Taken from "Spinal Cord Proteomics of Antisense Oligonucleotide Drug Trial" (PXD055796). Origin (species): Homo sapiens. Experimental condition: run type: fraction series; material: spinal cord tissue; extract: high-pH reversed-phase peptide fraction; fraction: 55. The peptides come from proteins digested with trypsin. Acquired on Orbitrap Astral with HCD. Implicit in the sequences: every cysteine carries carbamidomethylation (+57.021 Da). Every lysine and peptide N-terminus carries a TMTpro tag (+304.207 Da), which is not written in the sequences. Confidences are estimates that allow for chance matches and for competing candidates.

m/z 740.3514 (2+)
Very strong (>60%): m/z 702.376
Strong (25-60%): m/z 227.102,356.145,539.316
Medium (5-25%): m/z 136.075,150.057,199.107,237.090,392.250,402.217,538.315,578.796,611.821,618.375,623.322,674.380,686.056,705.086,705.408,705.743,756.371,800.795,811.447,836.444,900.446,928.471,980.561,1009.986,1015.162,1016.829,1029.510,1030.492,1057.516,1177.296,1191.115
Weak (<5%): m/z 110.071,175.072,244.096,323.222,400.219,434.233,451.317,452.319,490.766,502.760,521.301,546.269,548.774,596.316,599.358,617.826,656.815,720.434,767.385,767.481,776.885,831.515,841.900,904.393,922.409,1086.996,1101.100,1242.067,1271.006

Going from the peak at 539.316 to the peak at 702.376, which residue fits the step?
The gap is 163.060, which matches tyrosine (Y), residue mass 163.063.

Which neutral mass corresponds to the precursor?
Subtract 1.00728 from the m/z and multiply the result by 2: 1478.688 Da.

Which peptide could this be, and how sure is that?
SFYPEEVSSM
ID confidence: 99%

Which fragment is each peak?
136.075 -> imm Y; 150.057 -> y1; 237.090 -> y2; 356.145 -> internal PEE; 392.250 -> b1; 521.301 -> b2-H2O; 539.316 -> b2; 674.380 -> a3; 702.376 -> b3; 928.471 -> b5; 1057.516 -> b6

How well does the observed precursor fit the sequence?
The deviation from the calculated m/z of 740.3535 is -2.8 ppm.

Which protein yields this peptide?
Heat shock cognate 71 kDa protein (HSPA8, P11142), residues 113 to 122.